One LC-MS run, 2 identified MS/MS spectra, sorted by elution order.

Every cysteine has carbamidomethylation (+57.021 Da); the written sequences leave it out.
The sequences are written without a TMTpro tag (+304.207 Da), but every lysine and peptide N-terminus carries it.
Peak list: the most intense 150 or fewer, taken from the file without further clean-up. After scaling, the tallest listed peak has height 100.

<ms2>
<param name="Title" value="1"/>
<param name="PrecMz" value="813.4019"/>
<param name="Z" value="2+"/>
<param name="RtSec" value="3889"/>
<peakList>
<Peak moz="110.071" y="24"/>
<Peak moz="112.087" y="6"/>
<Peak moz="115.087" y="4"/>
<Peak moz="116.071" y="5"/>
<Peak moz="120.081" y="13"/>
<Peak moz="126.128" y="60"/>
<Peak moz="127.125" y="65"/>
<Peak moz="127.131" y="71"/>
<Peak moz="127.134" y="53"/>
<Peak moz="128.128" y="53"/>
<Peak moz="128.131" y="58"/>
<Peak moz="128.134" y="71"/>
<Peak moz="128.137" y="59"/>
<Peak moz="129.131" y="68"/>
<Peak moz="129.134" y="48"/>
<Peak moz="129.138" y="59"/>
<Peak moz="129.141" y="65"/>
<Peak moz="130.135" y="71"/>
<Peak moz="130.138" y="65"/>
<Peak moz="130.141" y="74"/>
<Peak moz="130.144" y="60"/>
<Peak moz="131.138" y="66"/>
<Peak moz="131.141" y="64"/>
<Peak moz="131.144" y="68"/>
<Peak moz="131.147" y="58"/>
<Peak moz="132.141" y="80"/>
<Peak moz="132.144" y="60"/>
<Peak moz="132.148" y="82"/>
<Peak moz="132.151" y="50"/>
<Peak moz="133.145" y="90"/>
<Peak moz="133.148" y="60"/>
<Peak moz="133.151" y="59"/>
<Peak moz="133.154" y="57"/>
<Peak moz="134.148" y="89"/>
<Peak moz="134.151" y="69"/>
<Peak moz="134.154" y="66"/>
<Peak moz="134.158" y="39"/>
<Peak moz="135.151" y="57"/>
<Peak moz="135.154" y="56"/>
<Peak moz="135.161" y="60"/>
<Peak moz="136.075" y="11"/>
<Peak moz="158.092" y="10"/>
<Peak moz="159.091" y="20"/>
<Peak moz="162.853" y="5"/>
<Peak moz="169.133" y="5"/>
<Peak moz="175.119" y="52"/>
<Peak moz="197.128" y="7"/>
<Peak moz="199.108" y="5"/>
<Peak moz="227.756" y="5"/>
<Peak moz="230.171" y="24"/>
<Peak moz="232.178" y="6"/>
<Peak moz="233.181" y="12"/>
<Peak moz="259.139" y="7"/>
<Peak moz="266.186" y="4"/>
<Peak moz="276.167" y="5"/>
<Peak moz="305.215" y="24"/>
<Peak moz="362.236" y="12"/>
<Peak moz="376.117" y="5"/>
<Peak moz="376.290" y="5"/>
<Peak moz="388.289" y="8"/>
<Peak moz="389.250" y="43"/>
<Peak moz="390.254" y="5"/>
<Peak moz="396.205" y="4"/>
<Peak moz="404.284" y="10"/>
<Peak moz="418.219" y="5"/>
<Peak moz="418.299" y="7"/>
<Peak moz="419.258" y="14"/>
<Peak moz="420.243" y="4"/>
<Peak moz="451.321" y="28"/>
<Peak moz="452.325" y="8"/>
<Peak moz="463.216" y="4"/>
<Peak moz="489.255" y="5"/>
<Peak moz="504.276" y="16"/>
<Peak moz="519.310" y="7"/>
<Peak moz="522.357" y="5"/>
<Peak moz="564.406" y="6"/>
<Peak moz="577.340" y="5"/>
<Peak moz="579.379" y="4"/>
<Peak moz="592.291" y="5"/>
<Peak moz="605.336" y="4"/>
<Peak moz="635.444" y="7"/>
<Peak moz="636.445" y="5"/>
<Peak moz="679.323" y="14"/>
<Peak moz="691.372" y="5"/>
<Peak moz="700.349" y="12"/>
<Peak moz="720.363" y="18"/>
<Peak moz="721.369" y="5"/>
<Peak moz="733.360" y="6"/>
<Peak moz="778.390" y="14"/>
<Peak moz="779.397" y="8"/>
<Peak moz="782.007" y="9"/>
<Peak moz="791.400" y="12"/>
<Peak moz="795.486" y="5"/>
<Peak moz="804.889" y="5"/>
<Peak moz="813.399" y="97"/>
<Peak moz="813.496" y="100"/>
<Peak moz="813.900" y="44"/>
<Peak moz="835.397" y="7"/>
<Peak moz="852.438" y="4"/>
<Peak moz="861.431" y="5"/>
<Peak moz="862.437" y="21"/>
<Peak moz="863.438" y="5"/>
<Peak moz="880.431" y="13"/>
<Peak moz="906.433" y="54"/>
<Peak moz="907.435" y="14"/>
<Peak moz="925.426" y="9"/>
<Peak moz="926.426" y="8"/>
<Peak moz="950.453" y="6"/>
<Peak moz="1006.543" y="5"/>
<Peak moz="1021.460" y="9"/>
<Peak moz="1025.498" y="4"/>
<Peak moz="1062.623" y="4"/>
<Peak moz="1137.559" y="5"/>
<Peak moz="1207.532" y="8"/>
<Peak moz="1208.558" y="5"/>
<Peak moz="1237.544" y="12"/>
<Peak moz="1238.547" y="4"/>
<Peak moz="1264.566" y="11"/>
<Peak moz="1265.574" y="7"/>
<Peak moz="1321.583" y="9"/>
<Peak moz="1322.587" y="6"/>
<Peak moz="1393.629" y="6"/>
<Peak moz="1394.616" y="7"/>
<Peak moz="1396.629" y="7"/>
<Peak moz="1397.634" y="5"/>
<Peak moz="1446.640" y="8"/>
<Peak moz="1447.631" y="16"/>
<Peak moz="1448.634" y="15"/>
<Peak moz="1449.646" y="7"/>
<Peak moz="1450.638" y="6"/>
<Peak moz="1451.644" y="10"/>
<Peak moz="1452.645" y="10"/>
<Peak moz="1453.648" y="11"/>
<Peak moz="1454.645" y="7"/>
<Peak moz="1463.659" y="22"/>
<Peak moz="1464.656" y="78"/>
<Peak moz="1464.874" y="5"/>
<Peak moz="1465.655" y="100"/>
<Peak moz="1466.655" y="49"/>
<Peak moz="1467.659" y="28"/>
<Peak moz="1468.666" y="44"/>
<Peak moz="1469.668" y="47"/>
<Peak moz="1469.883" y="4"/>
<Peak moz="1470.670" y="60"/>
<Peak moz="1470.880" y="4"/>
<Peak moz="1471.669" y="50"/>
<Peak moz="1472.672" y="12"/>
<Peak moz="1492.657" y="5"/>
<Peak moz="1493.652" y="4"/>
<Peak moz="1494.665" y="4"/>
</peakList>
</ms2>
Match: GPGCGFWAAGWR
Confidence: 90%
Could also be: GGPCGFWAAGWR, probability 5%
These differ by one swap of neighbours.
Calculated monoisotopic mass: 1624.7894 Da | Neutral mass: 1624.789 Da
Interpreted peaks for the first candidate:
- 112.087: imm R-17
- 120.081: imm F
- 126.128: reporter ion
- 127.125: reporter ion
- 127.131: reporter ion
- 127.134: reporter ion
- 128.128: reporter ion
- 128.131: reporter ion
- 128.134: reporter ion
- 128.137: reporter ion
- 129.131: reporter ion
- 129.134: reporter ion
- 129.138: reporter ion
- 129.141: reporter ion
- 130.135: reporter ion
- 130.138: reporter ion
- 130.141: reporter ion
- 130.144: reporter ion
- 131.138: reporter ion
- 131.141: reporter ion
- 131.144: reporter ion
- 131.147: reporter ion
- 132.141: reporter ion
- 132.144: reporter ion
- 132.148: reporter ion
- 132.151: reporter ion
- 133.145: reporter ion
- 133.148: reporter ion
- 133.151: reporter ion
- 133.154: reporter ion
- 134.148: reporter ion
- 134.151: reporter ion
- 134.154: reporter ion
- 134.158: reporter ion
- 135.151: reporter ion
- 135.154: reporter ion
- 135.161: reporter ion
- 158.092: y1-17
- 159.091: imm W
- 175.119: y1
- 305.215: tag ion
- 362.236: b1
- 418.219: y3
- 489.255: y4
- 733.360: b5
- 804.889: precursor-17^2+
- 813.399: precursor^2+
- 813.900: precursor^2+ isotope
- 852.438: a6
- 880.431: b6
- 950.453: y8
- 1137.559: b8
- 1264.566: y11
- 1265.574: y11 isotope

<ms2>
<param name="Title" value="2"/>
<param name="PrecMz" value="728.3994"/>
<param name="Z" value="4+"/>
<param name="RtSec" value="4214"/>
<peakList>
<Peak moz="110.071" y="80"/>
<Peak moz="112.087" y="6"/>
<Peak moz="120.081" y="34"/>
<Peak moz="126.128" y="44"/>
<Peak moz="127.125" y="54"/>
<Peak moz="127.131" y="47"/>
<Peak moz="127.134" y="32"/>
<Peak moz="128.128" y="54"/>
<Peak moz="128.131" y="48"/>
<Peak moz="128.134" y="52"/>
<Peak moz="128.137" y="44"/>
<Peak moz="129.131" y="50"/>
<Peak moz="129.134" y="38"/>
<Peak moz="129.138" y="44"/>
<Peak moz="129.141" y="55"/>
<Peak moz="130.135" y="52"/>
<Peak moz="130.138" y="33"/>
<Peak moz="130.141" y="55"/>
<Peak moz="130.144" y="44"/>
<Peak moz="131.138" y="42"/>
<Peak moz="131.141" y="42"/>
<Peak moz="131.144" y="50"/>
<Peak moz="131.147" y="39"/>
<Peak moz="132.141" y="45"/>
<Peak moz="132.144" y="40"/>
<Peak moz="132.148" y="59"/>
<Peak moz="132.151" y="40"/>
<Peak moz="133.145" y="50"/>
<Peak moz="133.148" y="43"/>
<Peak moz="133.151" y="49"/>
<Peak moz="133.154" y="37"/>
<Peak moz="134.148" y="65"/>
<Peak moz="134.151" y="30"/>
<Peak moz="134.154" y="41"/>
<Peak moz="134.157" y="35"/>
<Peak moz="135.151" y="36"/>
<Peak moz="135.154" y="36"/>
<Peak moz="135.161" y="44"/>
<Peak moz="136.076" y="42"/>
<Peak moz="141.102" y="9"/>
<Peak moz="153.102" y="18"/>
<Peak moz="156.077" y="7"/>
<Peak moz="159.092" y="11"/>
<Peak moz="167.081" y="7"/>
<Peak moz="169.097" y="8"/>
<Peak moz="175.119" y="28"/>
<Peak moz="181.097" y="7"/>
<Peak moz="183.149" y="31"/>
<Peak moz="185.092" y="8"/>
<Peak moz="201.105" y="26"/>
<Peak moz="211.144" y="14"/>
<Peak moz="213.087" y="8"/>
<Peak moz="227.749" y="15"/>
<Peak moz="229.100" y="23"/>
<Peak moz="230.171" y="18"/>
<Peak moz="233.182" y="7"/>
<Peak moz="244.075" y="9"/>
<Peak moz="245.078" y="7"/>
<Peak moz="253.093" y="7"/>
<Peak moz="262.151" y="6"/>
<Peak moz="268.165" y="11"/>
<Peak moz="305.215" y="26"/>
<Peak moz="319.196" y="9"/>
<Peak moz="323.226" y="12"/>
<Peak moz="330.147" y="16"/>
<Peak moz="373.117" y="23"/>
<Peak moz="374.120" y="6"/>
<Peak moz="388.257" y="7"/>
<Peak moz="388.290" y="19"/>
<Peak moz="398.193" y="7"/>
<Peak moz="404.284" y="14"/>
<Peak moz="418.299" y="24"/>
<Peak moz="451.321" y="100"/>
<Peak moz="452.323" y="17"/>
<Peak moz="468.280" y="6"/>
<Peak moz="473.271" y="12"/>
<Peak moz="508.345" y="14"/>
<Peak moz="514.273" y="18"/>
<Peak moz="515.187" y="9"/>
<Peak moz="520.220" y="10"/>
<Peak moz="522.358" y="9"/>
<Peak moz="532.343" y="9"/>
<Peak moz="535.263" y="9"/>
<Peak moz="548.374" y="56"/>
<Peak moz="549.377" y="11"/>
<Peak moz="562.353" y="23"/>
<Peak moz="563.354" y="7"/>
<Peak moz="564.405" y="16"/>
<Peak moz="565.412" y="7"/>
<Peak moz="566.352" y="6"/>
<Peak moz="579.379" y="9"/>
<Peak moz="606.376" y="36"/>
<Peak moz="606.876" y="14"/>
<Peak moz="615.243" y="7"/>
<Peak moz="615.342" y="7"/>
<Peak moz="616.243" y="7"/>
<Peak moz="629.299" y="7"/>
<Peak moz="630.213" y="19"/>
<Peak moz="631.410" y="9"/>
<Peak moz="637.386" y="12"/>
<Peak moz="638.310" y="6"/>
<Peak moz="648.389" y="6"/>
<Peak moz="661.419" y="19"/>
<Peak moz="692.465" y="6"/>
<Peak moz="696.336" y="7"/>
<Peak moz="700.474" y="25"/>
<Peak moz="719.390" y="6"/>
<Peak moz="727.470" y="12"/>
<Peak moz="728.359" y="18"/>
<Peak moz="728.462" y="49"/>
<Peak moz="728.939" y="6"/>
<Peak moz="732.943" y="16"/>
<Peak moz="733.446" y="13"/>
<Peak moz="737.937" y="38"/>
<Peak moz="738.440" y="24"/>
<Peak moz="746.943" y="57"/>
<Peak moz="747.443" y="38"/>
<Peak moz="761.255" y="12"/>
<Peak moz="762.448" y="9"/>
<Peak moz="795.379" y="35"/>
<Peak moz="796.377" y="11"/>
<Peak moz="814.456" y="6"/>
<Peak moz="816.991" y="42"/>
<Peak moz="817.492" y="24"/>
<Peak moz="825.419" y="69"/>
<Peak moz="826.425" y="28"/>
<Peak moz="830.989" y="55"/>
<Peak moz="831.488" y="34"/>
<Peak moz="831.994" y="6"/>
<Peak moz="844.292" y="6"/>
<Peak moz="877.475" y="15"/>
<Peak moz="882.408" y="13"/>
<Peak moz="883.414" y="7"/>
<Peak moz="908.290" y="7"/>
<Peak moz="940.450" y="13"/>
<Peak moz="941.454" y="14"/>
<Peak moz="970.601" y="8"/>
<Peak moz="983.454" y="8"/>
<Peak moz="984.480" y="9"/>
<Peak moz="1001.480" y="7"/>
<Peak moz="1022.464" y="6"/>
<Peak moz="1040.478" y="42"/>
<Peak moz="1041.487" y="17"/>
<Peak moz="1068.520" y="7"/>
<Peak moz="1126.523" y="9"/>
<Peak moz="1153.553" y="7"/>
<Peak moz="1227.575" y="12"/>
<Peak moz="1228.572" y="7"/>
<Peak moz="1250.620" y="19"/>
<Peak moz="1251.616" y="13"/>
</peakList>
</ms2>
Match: GSLVPTRPVPPSPAPLGTSPYSWSR
Confidence: 99%
Calculated monoisotopic mass: 2909.5724 Da | Neutral mass: 2909.568 Da
Interpreted peaks:
- 112.087: imm R-17
- 126.128: reporter ion
- 127.125: reporter ion
- 127.131: reporter ion
- 127.134: reporter ion
- 128.128: reporter ion
- 128.131: reporter ion
- 128.134: reporter ion
- 128.137: reporter ion
- 129.131: reporter ion
- 129.134: reporter ion
- 129.138: reporter ion
- 129.141: reporter ion
- 130.135: reporter ion
- 130.138: reporter ion
- 130.141: reporter ion
- 130.144: reporter ion
- 131.138: reporter ion
- 131.141: reporter ion
- 131.144: reporter ion
- 131.147: reporter ion
- 132.141: reporter ion
- 132.144: reporter ion
- 132.148: reporter ion
- 132.151: reporter ion
- 133.145: reporter ion
- 133.148: reporter ion
- 133.151: reporter ion
- 133.154: reporter ion
- 134.148: reporter ion
- 134.151: reporter ion
- 134.154: reporter ion
- 134.157: reporter ion
- 135.151: reporter ion
- 135.154: reporter ion
- 135.161: reporter ion
- 136.076: imm Y
- 159.092: imm W
- 175.119: y1
- 262.151: y2
- 268.165: int. PLG
- 305.215: tag ion
- 398.193: y6^2+
- 535.263: y4
- 562.353: b3
- 563.354: b3 isotope
- 606.376: b9^2+
- 606.876: b9^2+ isotope
- 661.419: b4
- 737.937: b12-18^2+
- 738.440: b12-18^2+ isotope
- 746.943: b12^2+
- 747.443: b12^2+ isotope
- 795.379: y6
- 796.377: y6 isotope
- 830.989: b14^2+
- 831.488: b14^2+ isotope
- 831.994: b14^2+ 2nd isotope
- 882.408: y7
- 883.414: y7 isotope
- 983.454: y8
- 1022.464: y9-18
- 1040.478: y9
- 1041.487: y9 isotope
- 1153.553: y10
- 1250.620: y11
- 1251.616: y11 isotope

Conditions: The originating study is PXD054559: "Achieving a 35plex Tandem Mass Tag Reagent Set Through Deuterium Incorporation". Biological source: Homo sapiens. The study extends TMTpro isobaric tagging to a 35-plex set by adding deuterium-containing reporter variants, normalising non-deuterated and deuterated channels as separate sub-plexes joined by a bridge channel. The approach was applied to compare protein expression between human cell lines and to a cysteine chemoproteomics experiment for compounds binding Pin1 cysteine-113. Conditions of this sample: material: cells. Peptides were generated by digestion with trypsin. Peptides were fragmented with HCD.